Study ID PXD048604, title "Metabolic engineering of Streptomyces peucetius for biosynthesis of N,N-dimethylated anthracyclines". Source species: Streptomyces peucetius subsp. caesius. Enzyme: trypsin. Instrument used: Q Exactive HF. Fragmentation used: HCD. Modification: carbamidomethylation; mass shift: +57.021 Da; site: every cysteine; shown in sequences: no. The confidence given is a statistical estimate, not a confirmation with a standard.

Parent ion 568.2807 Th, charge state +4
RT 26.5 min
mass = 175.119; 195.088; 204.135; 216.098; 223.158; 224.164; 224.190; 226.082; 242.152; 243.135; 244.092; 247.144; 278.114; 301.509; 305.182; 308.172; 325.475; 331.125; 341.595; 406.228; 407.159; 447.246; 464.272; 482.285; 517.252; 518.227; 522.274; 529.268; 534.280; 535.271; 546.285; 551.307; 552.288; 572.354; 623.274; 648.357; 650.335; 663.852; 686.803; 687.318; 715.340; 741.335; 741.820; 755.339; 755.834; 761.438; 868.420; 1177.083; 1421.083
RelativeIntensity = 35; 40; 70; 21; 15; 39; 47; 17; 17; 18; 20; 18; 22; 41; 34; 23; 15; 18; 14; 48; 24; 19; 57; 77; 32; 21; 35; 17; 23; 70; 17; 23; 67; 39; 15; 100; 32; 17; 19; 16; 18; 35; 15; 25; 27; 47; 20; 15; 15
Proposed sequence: KYNEYKSQDSEHLLETTGK
How sure: good, 90%
Close rivals: none in contention
Modifications: none; Monoisotopic mass: 2269.0863 Da; Matched intensity: 33%; Bond coverage: 7 of 18; Observed mass: 2269.094 Da; Order not fixed by the main ion series: K1-E11, G18-K19
Annotated peaks: 204.135 [y2]; 305.182 [y3]; 331.125 [SQD internal]; 406.228 [y4]; 518.227 [b4-NH3]; 535.271 [y5]; 648.357 [y6]; 686.803 [b11^2]; 755.339 [b12^2]; 755.834 [b12^2+i]; 761.438 [y7]; 868.420 [b14^2]